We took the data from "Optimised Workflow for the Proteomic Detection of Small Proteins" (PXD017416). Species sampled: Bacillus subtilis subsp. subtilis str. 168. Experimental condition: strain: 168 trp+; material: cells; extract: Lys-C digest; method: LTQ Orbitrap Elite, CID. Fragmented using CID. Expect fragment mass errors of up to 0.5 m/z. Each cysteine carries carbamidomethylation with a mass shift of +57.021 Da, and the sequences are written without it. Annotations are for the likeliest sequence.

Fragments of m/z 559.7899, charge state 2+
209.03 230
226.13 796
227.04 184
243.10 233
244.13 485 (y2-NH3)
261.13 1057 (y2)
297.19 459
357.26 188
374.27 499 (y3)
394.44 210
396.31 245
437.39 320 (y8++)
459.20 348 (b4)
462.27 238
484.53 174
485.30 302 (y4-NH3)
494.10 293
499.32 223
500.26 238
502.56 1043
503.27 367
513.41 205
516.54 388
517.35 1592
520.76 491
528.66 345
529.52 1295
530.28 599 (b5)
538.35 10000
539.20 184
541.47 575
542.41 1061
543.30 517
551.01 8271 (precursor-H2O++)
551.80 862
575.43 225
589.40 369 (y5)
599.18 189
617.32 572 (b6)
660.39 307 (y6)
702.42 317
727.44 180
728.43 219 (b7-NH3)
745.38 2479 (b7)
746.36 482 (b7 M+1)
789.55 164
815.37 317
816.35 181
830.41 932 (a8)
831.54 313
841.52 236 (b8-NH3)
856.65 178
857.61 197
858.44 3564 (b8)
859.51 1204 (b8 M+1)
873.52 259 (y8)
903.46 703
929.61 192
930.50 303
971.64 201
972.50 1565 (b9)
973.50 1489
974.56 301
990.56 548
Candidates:
#1 (carb)-AMGRASQINK [0.90]
Chemical formula: C44H79N17O15S; Calculated monoisotopic mass: 1117.5662 Da; Cleavages seen: 7 of 9; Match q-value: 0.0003; Protein match: Large ribosomal subunit protein uL22 (rplV, P42060); Neutral mass: 1117.565 Da; Stretches of unproven order: A1-M2, G3-R4